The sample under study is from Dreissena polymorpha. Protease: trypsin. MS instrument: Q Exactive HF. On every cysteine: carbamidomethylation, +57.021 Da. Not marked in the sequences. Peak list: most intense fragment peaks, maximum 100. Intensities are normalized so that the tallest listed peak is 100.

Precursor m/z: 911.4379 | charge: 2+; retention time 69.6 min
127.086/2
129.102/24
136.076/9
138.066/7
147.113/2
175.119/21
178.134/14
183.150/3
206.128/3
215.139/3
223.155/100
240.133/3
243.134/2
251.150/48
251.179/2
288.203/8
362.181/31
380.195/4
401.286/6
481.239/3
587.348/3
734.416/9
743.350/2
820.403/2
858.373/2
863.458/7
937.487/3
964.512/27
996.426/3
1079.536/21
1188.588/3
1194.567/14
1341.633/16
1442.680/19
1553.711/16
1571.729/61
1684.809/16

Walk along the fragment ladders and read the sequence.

Precursor record: m/z 911.4379 | charge 2+ | neutral mass 1820.861 Da.

y fragments, read from the C-terminus, starting with one water and one proton (19.018):
y1 175.119: +156.101 = R
y2 288.203: +113.084 = L/I
y3 401.286: +113.083 = L/I
y? 587.348: +186.062 = a gap that may be W, or A + D, or E + G (this step gives no order)
y? 734.416: +147.068 = F
y? 863.458: +129.042 = E
y? 964.512: +101.054 = T
y? 1079.536: +115.024 = D
y? 1194.567: +115.031 = D
y? 1341.633: +147.066 = F
y? 1442.680: +101.047 = T
y? 1571.729: +129.049 = E
y? 1684.809: +113.080 = L/I
From the final y ion to the full peptide (MH+): 137.06 = H

b ions in order from the N-terminus, measured from a proton (1.007):
b2 251.150: +250.143 = a gap that may be H + L/I (this step gives no order)
b3 380.195: +129.045 = E
b4 481.239: +101.044 = T
b? 858.373: +377.134 = a gap, left open

Result: HLETFDDTEF[186.062]LLR, incomplete where a mass is shown. Mass does not tell L from I, so L stands for either.

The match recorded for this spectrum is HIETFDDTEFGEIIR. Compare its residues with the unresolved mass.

The gap of 186.062 is GE, calculated 186.064.
The peptide's calculated mass is 1820.858 Da.

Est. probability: 99%
Interpreted peaks: [(175.12, "y1"), (215.14, "int. IE-CO"), (223.16, "a2"), (243.13, "int. IE"), (251.15, "b2"), (288.20, "y2"), (362.18, "b3-H2O"), (380.20, "b3"), (401.29, "y3"), (481.24, "b4"), (587.35, "y5"), (734.42, "y6"), (858.37, "b7"), (863.46, "y7"), (964.51, "y8"), (1079.54, "y9"), (1194.57, "y10"), (1341.63, "y11"), (1442.68, "y12"), (1553.71, "y13-H2O"), (1571.73, "y13"), (1684.81, "y14")]